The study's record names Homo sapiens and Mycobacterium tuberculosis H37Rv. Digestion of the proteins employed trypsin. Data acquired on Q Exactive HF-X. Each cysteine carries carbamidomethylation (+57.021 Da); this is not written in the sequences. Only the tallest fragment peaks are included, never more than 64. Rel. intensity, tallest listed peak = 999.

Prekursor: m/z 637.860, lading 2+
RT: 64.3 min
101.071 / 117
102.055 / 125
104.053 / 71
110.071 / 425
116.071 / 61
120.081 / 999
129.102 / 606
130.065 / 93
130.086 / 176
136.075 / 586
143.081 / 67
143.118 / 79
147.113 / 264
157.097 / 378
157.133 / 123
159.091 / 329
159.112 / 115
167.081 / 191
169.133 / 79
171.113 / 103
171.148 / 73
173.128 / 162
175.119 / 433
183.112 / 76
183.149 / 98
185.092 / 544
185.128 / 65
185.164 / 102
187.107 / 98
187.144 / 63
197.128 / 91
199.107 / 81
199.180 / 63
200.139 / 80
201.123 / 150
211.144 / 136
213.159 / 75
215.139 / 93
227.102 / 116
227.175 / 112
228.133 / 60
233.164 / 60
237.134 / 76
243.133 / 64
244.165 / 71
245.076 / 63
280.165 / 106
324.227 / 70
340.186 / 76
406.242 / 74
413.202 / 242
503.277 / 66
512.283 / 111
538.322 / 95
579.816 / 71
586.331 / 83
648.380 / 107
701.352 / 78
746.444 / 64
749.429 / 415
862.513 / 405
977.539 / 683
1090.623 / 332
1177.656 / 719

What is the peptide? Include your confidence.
{"PSIDLTNFLVR": "near certain"}

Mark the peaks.
- 120.08: F immonium
- 157.10: a2
- 167.08: b2-H2O
- 173.13: int. SI-CO
- 175.12: y1
- 183.11: int. SI-H2O
- 185.09: b2
- 185.16: int. LV-CO
- 187.14: int. LT-CO
- 197.13: int. LT-H2O
- 201.12: int. SI
- 213.16: int. LV
- 215.14: int. LT
- 280.17: b3-H2O
- 413.20: b4
- 648.38: y5
- 749.43: y6
- 862.51: y7
- 977.54: y8
- 1090.62: y9
- 1177.66: y10

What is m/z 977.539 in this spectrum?
That peak, m/z 977.539, is y8: the last 8 residues (DLTNFLVR), charge 1+.

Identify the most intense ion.
The peak at m/z 120.081 is the ion F immonium, which here means the immonium ion of phenylalanine.